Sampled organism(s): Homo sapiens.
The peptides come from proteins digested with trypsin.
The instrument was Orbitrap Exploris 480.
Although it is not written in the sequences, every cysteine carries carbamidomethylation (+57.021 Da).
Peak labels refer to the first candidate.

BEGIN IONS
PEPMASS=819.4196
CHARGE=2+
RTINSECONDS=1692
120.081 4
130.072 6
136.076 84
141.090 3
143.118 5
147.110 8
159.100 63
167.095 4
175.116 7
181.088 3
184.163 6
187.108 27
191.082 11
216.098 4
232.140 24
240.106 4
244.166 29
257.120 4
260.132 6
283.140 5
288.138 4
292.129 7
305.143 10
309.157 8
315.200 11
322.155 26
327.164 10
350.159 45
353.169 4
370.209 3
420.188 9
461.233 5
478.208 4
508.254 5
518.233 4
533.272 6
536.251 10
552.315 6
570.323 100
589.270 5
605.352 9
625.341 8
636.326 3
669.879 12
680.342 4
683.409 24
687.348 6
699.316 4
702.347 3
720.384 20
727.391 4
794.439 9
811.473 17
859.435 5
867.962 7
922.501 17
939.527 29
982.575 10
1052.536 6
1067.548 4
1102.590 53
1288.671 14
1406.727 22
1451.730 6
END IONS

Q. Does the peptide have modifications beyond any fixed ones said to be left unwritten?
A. Nope.

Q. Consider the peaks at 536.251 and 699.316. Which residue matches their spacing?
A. Observed difference: 163.065. Matching residue: tyrosine (Y). Residue mass: 163.063.

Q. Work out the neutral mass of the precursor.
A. 1636.825 Da, obtained as 2 × (m/z − 1.00728).

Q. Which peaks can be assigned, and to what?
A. 136.076 [imm. Y] | 187.108 [internal-VS] | 244.166 [y2] | 292.129 [internal-YQ] | 315.200 [y3] | 327.164 [internal-PGTA] | 370.209 [internal-QQL] | 420.188 [internal-YQQ] | 478.208 [internal-WYQ] | 508.254 [a4] | 533.272 [internal-YQQL] | 536.251 [b4] | 552.315 [y6-H2O] | 570.323 [y6] | 636.326 [y11-NH3(2+)] | 683.409 [y7] | 699.316 [b5] | 794.439 [y8-NH3] | 811.473 [y8] | 922.501 [y9-NH3] | 939.527 [y9] | 1102.590 [y10] | 1288.671 [y11]

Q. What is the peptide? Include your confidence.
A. YVSWYQQLPGTAPK
Probability correct: 0.99

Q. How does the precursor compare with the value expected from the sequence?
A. The error is -0.2 ppm, given a calculated m/z of 819.4197.

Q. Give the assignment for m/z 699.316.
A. The ion at m/z 699.316 is b5, corresponding to the first 5 residues (YVSWY), charge 1+.

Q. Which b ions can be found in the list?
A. b4 and b5.